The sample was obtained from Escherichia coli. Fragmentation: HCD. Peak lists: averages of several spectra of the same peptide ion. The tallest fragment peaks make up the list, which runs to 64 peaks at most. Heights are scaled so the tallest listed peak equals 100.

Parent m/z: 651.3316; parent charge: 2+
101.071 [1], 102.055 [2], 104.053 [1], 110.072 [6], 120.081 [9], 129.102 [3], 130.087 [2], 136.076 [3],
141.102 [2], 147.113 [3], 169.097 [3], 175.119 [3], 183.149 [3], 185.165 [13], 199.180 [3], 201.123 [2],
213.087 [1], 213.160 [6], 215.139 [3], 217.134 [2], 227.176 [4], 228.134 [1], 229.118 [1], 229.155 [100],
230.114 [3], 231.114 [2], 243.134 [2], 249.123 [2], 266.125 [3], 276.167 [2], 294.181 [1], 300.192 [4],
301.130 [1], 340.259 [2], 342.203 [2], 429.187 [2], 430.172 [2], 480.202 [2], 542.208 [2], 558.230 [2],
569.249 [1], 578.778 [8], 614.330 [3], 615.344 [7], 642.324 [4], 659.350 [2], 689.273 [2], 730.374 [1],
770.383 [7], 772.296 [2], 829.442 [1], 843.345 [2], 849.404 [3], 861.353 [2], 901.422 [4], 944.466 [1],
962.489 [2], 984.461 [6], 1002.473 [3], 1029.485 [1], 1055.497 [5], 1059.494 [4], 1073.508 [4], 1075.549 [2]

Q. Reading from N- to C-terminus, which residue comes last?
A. Leucine or isoleucine, i.e. L/I.

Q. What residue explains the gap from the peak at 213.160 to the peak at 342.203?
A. Gap: 129.043 | Match: glutamate (E) | Residue mass: 129.043

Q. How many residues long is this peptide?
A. It has 11 residues.

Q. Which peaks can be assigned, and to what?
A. y2+ at 229.16 | y3+ at 300.19 | b2+ at 213.16 | b3+ at 342.20 | b5+ at 642.32 | b6+ at 770.38 | b7+ at 901.42 | b8+ at 1002.47 | b9+ at 1073.51 | b8-H2O+ at 984.46 | b9-H2O+ at 1055.50 | a2+ at 185.17 | a5+ at 614.33 | internal AP-CO at 141.10 | internal AP at 169.10 | internal VE-CO at 201.12 | internal VE at 229.12 | internal HQ at 266.13 | internal YH at 301.13 | internal YHQ at 429.19 | internal EYH at 430.17 | internal EYHQ at 558.23 | imm(Q) at 101.07 | imm(E) at 102.06 | imm(M) at 104.05 | imm(H) at 110.07 | imm(Y) at 136.08

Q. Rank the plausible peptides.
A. LVEYHQMTAPL, 0.99